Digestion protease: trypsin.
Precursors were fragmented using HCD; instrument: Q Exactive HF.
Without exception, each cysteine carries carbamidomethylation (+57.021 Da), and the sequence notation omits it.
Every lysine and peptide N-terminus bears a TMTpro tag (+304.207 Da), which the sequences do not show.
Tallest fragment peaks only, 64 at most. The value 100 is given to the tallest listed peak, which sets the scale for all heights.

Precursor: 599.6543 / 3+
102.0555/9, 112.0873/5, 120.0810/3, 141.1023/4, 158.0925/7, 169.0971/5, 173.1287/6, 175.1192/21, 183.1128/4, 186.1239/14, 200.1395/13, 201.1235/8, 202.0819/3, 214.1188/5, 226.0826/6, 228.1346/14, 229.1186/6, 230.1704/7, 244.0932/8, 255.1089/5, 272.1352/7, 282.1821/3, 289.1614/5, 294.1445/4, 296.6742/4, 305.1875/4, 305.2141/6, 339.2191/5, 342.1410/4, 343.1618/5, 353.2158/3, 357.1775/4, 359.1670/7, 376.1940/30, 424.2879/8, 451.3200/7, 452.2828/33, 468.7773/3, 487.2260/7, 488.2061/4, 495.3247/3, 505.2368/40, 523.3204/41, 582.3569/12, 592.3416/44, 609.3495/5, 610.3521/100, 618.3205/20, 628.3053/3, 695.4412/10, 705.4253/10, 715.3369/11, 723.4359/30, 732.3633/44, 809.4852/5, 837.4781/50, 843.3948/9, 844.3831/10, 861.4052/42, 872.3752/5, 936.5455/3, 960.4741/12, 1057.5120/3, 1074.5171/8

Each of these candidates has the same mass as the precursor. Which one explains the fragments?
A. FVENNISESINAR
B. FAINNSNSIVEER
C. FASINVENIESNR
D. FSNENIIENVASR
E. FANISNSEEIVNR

FASINVENIESNR, listed as C. Count the b and y ions that match: 2 for A, 3 for B, 15 for C, 2 for D and 6 for E.

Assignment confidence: confident, 99%
Fragment annotation: 175.1192 is y1; 289.1614 is y2; 376.1940 is y3; 505.2368 is y4; 618.3205 is y5; 732.3633 is y6; 861.4052 is y7; 960.4741 is y8; 1074.5171 is y9; 452.2828 is b1; 523.3204 is b2; 610.3521 is b3; 723.4359 is b4; 837.4781 is b5; 936.5455 is b6; 158.0925 is y1-NH3; 272.1352 is y2-NH3; 359.1670 is y3-NH3; 487.2260 is y4-H2O; 488.2061 is y4-NH3; 715.3369 is y6-NH3; 843.3948 is y7-H2O; 844.3831 is y7-NH3; 592.3416 is b3-H2O; 705.4253 is b4-H2O; 424.2879 is a1; 495.3247 is a2; 582.3569 is a3; 695.4412 is a4; 809.4852 is a5; 173.1287 is internal-SI-CO; 183.1128 is internal-SI-H2O; 186.1239 is internal-NV-CO; 200.1395 is internal-IN-CO; 201.1235 is internal-SI; 202.0819 is internal-SN; 214.1188 is internal-NV; 226.0826 is internal-EN-H2O; 228.1346 is internal-IN; 229.1186 is internal-VE; 244.0932 is internal-EN; 343.1618 is internal-NVE; 357.1775 is internal-ENI; 102.0555 is E immonium; 112.0873 is R-NH3 immonium; 120.0810 is F immonium; 305.2141 is tag ion